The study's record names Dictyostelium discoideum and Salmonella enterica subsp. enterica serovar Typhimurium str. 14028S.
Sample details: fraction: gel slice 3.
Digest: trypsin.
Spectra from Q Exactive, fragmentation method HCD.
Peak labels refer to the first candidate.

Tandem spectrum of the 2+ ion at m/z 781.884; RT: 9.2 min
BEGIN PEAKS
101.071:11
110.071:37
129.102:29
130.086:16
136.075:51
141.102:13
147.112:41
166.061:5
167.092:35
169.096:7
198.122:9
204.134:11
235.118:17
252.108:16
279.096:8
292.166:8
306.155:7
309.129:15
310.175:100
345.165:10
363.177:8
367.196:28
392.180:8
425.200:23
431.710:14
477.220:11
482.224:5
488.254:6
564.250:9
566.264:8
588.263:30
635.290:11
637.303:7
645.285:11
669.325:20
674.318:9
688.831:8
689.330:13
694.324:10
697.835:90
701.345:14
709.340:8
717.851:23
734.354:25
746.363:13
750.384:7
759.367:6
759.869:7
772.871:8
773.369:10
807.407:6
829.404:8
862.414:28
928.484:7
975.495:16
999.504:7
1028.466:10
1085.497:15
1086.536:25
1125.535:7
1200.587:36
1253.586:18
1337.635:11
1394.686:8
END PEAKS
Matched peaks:
147.112	y1+ +K
310.175	y2+ +Y
425.200	y3+ +D
588.263	y4+ +Y
701.345	y5+ +I
829.404	y6+ +Q
928.484	y7+ +V
999.504	y8+ +A
1086.536	y9+ +S
1200.587	y10+ +N
697.835	y11++ +H[+57.0215]
746.363	y12++ +P
169.096	b2+ +AP
363.177	b3+ +H[+57.0215]
477.220	b4+ +N
564.250	b5+ +S
635.290	b6+ +A
734.354	b7+ +V
862.414	b8+ +Q
431.710	b8++
975.495	b9+ +I
488.254	b9++
1253.586	b11+ +YD
129.102	y1-H2O+
130.086	y1-NH3+
292.166	y2-H2O+
688.831	y11-H2O++
689.330	y11-NH3++
345.165	b3-H2O+
141.102	a2+
772.871	precursor-H2O++
773.369	precursor-NH3++
279.096	internal-YD
309.129	internal-H[+57.0215]N
392.180	internal-IYD
101.071	Q immonium
110.071	H immonium
136.075	Y immonium
Candidate sequences: {"APH[+57.0215]NSAVQIYDYK": 0.70}